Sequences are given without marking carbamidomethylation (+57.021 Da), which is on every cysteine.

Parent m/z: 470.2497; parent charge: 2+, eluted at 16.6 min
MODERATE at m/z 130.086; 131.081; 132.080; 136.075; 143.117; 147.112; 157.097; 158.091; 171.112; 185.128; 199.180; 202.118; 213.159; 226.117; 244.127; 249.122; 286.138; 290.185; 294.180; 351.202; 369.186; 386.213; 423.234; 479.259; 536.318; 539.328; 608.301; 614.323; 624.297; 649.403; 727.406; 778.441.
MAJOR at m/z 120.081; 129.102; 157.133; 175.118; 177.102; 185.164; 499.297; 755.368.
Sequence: AIFEGAGFK
Probability correct: 99%
Calculated mass: 938.4862 Da | Precursor mass error: -1.4 ppm | Backbone bonds with an ion: 6 of 8 | Neutral mass: 938.485 Da | Stretches of unproven order: A1-I2, G5-A6
Peak annotations: 147.11 is y1, 294.18 is y2, 351.20 is y3, 479.26 is y5, 608.30 is y6, 755.37 is y7, 185.13 is b2, 129.10 is y1-H2O, 130.09 is y1-NH3, 369.19 is y7-H2O(2+), 157.13 is a2, 120.08 is imm. F

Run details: Digestion protease: trypsin. The instrument was Q Exactive HF, and the fragmentation method was HCD.